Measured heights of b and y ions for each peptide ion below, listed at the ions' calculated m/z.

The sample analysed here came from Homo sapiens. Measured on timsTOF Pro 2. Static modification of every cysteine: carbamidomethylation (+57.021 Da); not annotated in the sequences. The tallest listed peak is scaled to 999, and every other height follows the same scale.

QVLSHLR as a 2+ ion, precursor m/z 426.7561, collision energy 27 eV
625.378 -> 999 y5+
512.294 -> 715 y4+
678.393 -> 268 b6+
288.203 -> 232 y2+
724.446 -> 215 y6+
425.262 -> 177 y3+

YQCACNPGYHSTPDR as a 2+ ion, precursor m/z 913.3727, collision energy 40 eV
1029.475 -> 999 y9+
1303.548 -> 935 y11+
1374.586 -> 935 y12+
452.160 -> 898 b3+
1534.616 -> 871 y13+
1143.518 -> 816 y10+
712.337 -> 733 y6+
797.271 -> 715 b6+
683.228 -> 697 b5+
951.345 -> 632 b8+
1536.599 -> 614 b13+
932.422 -> 541 y8+
1114.408 -> 504 b9+
292.129 -> 449 b2+
1651.626 -> 422 b14+
387.199 -> 183 y3+
875.401 -> 183 y7+
1251.467 -> 82 b10+

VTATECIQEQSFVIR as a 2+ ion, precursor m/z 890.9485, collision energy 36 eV
903.424 -> 999 b8+
502.251 -> 831 b5+
662.281 -> 724 b6+
387.271 -> 634 y3+
1006.532 -> 623 y8+
1160.525 -> 595 b10+
775.365 -> 578 b7+
621.372 -> 539 y5+
878.473 -> 511 y7+
1119.616 -> 488 y9+
1509.737 -> 449 y12+
1279.646 -> 438 y10+
749.430 -> 415 y6+
1247.557 -> 382 b11+
1032.467 -> 376 b9+
1408.689 -> 376 y11+
1394.626 -> 275 b12+

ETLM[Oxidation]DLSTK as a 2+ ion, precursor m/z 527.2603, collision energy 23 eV
710.339 -> 999 y6+
335.193 -> 435 y3+
563.304 -> 432 y5+
248.160 -> 383 y2+
823.423 -> 370 y7+
448.277 -> 318 y4+
924.471 -> 215 y8+
606.244 -> 189 b5+
719.328 -> 184 b6+

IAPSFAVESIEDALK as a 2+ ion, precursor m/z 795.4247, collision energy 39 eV
446.261 -> 999 y4+
775.420 -> 717 y7+
282.181 -> 701 b3+
1003.531 -> 534 y9+
369.213 -> 486 b4+
1221.636 -> 481 y11+
1074.568 -> 476 y10+
904.462 -> 455 y8+
516.282 -> 439 b5+
815.430 -> 387 b8+
902.462 -> 309 b9+
575.304 -> 288 y5+
331.234 -> 272 y3+
688.388 -> 272 y6+
686.387 -> 225 b7+
1308.668 -> 225 y12+
1476.758 -> 152 y14+
1405.721 -> 47 y13+

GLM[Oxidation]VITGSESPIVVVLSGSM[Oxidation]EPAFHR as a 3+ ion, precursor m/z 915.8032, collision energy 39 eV
1108.554 -> 999 y21++
986.004 -> 854 y18++
318.148 -> 659 b3+
877.967 -> 566 y16++
1029.520 -> 524 y19++
1445.721 -> 520 y13+
921.483 -> 517 y17++
417.217 -> 486 b4+
631.348 -> 482 b6+
1165.096 -> 467 y22++
1058.031 -> 417 y20++
530.301 -> 406 b5+
312.178 -> 402 y2+
1214.631 -> 387 y23++
775.402 -> 371 b8+
688.370 -> 352 b7+
904.444 -> 348 b9+
1134.500 -> 299 y10+
627.336 -> 222 y5+
990.446 -> 84 y8+

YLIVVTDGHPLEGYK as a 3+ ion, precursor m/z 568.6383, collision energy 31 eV
714.380 -> 999 y13++
558.770 -> 808 y10++
843.436 -> 708 y7+
657.838 -> 701 y12++
608.304 -> 638 y11++
450.732 -> 631 y8++
900.457 -> 623 y8+
706.377 -> 468 y6+
277.155 -> 425 b2+
609.324 -> 333 y5+
1116.532 -> 319 y10+
770.922 -> 283 y14++
1215.600 -> 149 y11+

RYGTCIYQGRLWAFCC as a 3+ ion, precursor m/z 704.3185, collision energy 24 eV
886.938 -> 999 b14++
684.846 -> 699 b11++
557.185 -> 659 y4+
486.148 -> 614 y3+
743.264 -> 546 y5+
777.885 -> 488 b12++
856.348 -> 482 y6+
376.181 -> 430 b6++
813.404 -> 404 b13++
638.271 -> 391 b5+
966.953 -> 391 b15++
751.356 -> 372 b6+
1069.471 -> 340 y8+
1042.478 -> 307 b8+
339.079 -> 281 y2+
1012.449 -> 281 y7+